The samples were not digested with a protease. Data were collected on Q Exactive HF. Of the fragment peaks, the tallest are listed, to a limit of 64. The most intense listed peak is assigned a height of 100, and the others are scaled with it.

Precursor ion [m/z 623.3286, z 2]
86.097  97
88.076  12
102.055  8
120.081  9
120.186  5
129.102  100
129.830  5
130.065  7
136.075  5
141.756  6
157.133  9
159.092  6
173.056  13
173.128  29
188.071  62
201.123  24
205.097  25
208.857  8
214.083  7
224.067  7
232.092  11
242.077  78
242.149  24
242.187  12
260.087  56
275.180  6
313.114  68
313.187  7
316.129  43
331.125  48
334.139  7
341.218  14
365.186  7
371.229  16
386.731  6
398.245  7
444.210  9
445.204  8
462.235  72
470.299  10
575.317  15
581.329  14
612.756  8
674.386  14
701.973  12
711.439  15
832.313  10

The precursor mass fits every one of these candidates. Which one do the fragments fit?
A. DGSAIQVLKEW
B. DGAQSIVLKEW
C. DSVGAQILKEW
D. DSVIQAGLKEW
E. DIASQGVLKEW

A (DGSAIQVLKEW).

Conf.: 99%
What each peak is:
- y1, 205.097
- y2, 334.139
- y3, 462.235
- y4, 575.317
- y5, 674.386
- b2, 173.056
- b3, 260.087
- b4, 331.125
- b5, 444.210
- y2-H2O, 316.129
- y3-NH3, 445.204
- b3-H2O, 242.077
- b4-H2O, 313.114
- a3, 232.092
- IQ internal, 242.149
- LK internal, 242.187
- AIQ internal, 313.187
- IQV internal, 341.218
- LKE internal, 371.229
- VLKE internal, 470.299
- imm. L/I, 86.097
- imm. E, 102.055
- imm. W, 159.092